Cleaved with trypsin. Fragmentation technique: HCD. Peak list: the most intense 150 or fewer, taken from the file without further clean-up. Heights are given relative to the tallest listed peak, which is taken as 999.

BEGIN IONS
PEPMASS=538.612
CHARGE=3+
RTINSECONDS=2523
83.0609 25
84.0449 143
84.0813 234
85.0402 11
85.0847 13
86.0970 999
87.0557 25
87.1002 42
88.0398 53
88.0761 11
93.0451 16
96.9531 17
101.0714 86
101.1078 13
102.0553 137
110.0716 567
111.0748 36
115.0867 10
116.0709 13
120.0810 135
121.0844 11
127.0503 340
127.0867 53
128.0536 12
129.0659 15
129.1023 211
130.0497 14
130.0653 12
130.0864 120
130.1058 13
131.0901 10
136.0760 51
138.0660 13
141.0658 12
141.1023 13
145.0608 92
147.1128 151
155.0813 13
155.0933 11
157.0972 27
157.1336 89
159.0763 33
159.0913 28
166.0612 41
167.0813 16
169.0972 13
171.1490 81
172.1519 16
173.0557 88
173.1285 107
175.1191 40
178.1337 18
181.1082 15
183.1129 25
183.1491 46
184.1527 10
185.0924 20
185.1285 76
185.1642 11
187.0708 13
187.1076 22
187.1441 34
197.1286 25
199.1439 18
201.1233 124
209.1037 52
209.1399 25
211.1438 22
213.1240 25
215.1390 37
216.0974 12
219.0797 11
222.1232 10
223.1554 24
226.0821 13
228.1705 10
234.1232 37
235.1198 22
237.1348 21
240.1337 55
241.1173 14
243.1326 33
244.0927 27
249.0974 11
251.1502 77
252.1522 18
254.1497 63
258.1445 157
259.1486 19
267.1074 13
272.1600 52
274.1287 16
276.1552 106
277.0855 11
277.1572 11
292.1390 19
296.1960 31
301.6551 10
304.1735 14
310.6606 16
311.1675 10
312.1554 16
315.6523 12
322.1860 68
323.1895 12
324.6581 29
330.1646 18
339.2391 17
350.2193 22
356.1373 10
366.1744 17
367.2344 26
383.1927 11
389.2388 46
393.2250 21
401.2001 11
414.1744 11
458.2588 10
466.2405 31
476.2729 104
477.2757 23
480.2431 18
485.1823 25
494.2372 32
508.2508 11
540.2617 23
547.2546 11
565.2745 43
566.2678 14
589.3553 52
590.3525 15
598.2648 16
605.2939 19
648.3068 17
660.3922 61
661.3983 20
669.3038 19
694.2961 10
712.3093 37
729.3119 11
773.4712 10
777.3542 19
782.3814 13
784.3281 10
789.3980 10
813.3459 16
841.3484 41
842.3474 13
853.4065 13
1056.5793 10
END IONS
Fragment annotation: y1+ = 147.1128; y2+ = 276.1552; y3+ = 389.2388; y4+ = 476.2729; y5+ = 589.3553; y6+ = 660.3922; y7+ = 773.4712; b2+ = 173.0557; b3+ = 244.0927; b5+ = 494.2372; b6+ = 565.2745; b7+ = 712.3093; b8+ = 841.3484; y1-H2O+ = 129.1023; y1-NH3+ = 130.0864; y2-H2O+ = 258.1445; y4-H2O+ = 458.2588; y6-NH3++ = 322.1860; b3-H2O+ = 226.0821; b7-CH4SO+ = 648.3068; b7-H2O+ = 694.2961; b8-CH4SO+ = 777.3542; a2+ = 145.0608; a3+ = 216.0974; a5+ = 466.2405; internal-AL-CO = 157.1336; internal-DA-CO = 159.0763; internal-LS-CO = 173.1285; internal-HA-CO = 181.1082; internal-LS-H2O = 183.1129; internal-AL = 185.1285; internal-DA = 187.0708; internal-LS = 201.1233; internal-HA = 209.1037; internal-EL-CO = 215.1390; internal-AM(ox) = 219.0797; internal-LH-CO = 223.1554; internal-EL = 243.1326; internal-LH = 251.1502; internal-ALS-H2O = 254.1497; internal-ALS = 272.1600; internal-M(ox)E = 277.0855; internal-SLE-H2O = 312.1554; internal-SLE = 330.1646; internal-HAM(ox) = 356.1373; internal-ALHA = 393.2250; internal-HAM(ox)E = 485.1823; E-H2O immonium = 84.0449; K-NH3 immonium = 84.0813; L/I immonium = 86.0970; D immonium = 88.0398; K immonium = 101.1078; E immonium = 102.0553; H immonium = 110.0716; K-NH3 immonium isotope = 85.0847; L/I immonium isotope = 87.1002; H immonium isotope = 111.0748; y1-NH3+ isotope = 131.0901; internal-LH isotope = 252.1522; y2-H2O+ isotope = 259.1486; y2+ isotope = 277.1572; y4+ isotope = 477.2757; y6+ isotope = 661.3983; b8+ isotope = 842.3474
Ranking:
1. GDALHAM(ox)ELALSLEK, 99%
Mods: oxidation on M7; Elemental formula: C69H116N18O24S; Cleavages seen: 12 of 14; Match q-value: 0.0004; Measured neutral mass: 1612.814 Da; Residues whose order the peaks leave open: G1-D2, L4-H5